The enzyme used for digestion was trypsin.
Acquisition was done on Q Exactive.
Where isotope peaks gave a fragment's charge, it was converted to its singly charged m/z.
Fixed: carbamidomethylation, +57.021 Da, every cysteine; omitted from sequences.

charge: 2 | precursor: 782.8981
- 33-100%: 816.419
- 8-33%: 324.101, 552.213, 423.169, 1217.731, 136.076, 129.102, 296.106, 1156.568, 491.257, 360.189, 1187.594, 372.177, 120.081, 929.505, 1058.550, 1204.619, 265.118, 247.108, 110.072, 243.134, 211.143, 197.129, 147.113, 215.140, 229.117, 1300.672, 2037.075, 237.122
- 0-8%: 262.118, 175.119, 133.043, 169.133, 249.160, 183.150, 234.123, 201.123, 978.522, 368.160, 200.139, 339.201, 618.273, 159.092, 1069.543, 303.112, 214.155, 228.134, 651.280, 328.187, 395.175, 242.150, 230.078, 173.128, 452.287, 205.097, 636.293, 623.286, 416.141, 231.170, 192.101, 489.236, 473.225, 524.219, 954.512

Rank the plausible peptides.
1. YTIEEIPLDSGATR (confidence 0.99)

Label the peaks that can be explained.
- 136.076: imm(Y)
- 175.119: y1
- 237.122: a2
- 247.108: b2-H2O
- 265.118: b2
- 360.189: y7^2
- 372.177: int IEE
- 473.225: int TIEE
- 489.236: b4-H2O
- 491.257: y5
- 618.273: b5-H2O
- 636.293: b5
- 816.419: y8
- 929.505: y9
- 1058.550: y10
- 1187.594: y11
- 1300.672: y12